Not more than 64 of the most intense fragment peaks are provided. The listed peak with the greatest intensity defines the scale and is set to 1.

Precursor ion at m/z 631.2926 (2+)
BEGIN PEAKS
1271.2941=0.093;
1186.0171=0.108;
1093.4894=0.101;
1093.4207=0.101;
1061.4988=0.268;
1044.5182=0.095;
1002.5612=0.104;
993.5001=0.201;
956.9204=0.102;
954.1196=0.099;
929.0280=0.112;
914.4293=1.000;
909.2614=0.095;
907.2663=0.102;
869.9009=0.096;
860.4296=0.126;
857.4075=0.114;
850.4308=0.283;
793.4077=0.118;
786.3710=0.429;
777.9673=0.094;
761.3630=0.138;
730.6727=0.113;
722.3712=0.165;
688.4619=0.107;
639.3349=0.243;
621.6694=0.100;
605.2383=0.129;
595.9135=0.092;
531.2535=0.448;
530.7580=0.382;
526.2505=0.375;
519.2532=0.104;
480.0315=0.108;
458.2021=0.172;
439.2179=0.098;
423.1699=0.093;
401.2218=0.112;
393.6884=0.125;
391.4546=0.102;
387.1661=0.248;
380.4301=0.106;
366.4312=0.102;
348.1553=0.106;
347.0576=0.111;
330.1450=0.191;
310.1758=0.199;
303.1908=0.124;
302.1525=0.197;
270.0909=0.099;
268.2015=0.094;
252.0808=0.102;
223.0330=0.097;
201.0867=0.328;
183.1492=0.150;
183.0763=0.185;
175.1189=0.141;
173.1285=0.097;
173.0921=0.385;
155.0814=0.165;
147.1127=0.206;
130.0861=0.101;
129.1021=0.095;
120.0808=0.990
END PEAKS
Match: EAFGAM[Oxidation]LSEYK
How sure: 99%
Modifications: oxidation on M6; Molecular formula: C56H84N12O19S; Theoretical neutral mass: 1260.5696 Da; Mass error: +0.8 ppm; Explained intensity: 61%; Bonds covered: 9 of 10; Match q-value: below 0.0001; Protein match: Protein translocase subunit SecA (CHLRE_12g517900v5, A0A2K3D3X9); Residues: 673-683; Protein's organism: Chlamydomonas reinhardtii; Neutral mass: 1260.571 Da; Residues the ladder does not order: E1-A2
Matched peaks: imm F (120.0808); y1-H2O (129.1021); y1-NH3 (130.0861); y1 (147.1127); a2 (173.0921); b2-H2O (183.0763); b2 (201.0867); y2 (310.1758); b3-H2O (330.1450); b3 (348.1553); b4-H2O (387.1661); y6 2+ (393.6884); internal FGAM[Oxidation] (423.1699); y3 (439.2179); b5-H2O (458.2021); y4 (526.2505); y9 2+ (531.2535); b6-H2O (605.2383); y5 (639.3349); y6-CH4SO (722.3712); y6 (786.3710); y7-CH4SO (793.4077); y8-CH4SO (850.4308); y7 (857.4075); y8 (914.4293); y9 (1061.4988)

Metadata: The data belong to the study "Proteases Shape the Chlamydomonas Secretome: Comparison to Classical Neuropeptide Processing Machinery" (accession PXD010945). Taxon: Chlamydomonas reinhardtii. Digestion enzyme: trypsin. Data were collected on Orbitrap Fusion.